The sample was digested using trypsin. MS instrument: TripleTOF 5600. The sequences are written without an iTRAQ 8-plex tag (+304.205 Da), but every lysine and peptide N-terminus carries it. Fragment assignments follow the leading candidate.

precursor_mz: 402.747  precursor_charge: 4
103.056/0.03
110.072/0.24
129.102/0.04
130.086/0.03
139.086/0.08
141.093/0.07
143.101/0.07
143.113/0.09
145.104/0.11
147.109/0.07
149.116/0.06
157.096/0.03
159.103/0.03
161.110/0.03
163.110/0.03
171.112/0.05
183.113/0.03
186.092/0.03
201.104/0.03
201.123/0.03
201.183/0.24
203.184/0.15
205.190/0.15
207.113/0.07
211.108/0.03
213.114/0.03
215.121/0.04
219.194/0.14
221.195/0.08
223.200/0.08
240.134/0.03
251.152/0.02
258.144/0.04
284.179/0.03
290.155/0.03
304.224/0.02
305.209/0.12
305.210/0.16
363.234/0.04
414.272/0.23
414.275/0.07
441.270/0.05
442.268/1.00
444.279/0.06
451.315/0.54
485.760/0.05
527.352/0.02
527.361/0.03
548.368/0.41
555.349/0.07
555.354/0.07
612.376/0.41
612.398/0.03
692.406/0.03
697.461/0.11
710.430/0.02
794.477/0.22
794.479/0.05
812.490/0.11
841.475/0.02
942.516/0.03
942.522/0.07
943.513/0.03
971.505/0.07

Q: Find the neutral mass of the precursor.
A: Multiplying (m/z − 1.00728) by 4 gives a neutral mass of 1606.959 Da.

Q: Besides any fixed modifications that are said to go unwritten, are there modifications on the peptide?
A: No.

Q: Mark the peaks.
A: 442.268 b1, 451.315 y1, 548.368 y2, 612.376 b3, 110.072 immonium H, 305.210 intact tag, 812.490 b5, 414.275 a1, 555.354 b2, 794.479 b5-H2O, 171.112 internal-IG, 258.144 internal-GIS, 363.234 b4++, 240.134 internal-GIS-H2O, 527.361 a2, 201.123 internal-IS, 183.113 internal-IS-H2O

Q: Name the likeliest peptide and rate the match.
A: HIGISFTPK
Confidence: 99%
Close rivals: n/a